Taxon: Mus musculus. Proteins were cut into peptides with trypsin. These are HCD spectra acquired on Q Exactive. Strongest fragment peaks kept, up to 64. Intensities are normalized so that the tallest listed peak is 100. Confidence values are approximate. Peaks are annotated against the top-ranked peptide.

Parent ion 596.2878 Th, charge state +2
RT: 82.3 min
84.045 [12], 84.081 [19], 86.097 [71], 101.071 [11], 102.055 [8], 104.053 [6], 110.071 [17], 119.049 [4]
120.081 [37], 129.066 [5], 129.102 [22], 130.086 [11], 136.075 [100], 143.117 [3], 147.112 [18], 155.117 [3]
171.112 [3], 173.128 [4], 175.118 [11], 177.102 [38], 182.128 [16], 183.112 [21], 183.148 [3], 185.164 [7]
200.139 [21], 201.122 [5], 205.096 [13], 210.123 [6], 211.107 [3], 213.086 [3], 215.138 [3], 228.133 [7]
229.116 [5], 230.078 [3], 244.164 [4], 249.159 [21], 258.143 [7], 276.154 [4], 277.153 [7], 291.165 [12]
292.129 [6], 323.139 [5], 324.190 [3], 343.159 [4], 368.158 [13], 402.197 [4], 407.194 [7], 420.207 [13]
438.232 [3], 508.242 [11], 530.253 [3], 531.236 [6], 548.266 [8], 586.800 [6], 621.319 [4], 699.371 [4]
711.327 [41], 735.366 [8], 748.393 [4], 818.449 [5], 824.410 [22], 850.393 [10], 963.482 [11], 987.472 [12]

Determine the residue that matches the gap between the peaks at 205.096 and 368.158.
The residue mass of tyrosine (Y) is 163.063, which matches the gap of 163.062.

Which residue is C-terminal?
K (lysine).

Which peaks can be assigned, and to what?
147.112: y1; 291.165: y3; 420.207: y4; 548.266: y5; 711.327: y6; 824.410: y7; 987.472: y8; 205.096: b2; 368.158: b3; 129.102: y1-18; 130.086: y1-17; 402.197: y4-18; 530.253: y5-18; 531.236: y5-17; 177.102: a2; 249.159: int. YI-28; 277.153: int. YI; 292.129: int. YQ; 84.045: E-18 immonium; 84.081: K-17 immonium; 86.097: L/I immonium; 101.071: Q immonium; 102.055: E immonium; 120.081: F immonium; 136.075: Y immonium

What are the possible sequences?
GFYIYQEGSK, 0.99
Probable co-eluting peptide: QVLDNLTMEK [z=2] - 228.133: b2; 276.154: y2; 407.194: y3; 508.242: y4; 735.366: y6; 850.393: y7; 963.482: y8